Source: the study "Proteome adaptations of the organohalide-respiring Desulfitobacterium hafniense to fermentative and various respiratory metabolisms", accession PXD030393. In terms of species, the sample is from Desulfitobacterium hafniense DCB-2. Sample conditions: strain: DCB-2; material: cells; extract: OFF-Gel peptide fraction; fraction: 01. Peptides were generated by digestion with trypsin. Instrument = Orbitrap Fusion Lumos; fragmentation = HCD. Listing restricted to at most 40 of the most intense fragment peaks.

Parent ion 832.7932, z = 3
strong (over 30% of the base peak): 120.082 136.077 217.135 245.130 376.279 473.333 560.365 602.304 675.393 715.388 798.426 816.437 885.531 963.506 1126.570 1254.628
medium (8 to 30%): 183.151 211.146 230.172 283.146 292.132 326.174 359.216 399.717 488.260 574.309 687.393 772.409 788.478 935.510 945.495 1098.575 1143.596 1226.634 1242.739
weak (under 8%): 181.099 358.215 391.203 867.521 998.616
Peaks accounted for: F immonium 120.082 | Y immonium 136.077 | internal-LP-CO 183.151 | internal-LP 211.146 | internal-PF-CO 217.135 | cleaved tag 230.172 | internal-PF 245.130 | internal-YQ 292.132 | internal-PID 326.174 | internal-PFL 358.215 | b1 359.216 | y1 376.279 | y2 473.333 | b2 488.260 | y3 560.365 | a3 574.309 | b3 602.304 | y4 675.393 | a4 687.393 | b4 715.388 | y5 788.478 | b5-H2O 798.426 | b5 816.437 | y6-H2O 867.521 | y6 885.531 | a6 935.510 | b6-H2O 945.495 | b6 963.506 | y7 998.616 | a7 1098.575 | b7 1126.570 | a8 1226.634 | y9 1242.739 | b8 1254.628
Peptide matches:
1. (tmt)-EENITFYQPFLPIDSPK(tmt) | 99%
Molecular formula: C112[13C]8H180N22[15N]2O33
Share of listed intensity explained: 94%
Bonds covered: 15 of 16
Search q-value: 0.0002
Protein's organism: Desulfitobacterium hafniense
Residues the ladder does not order: P9-F10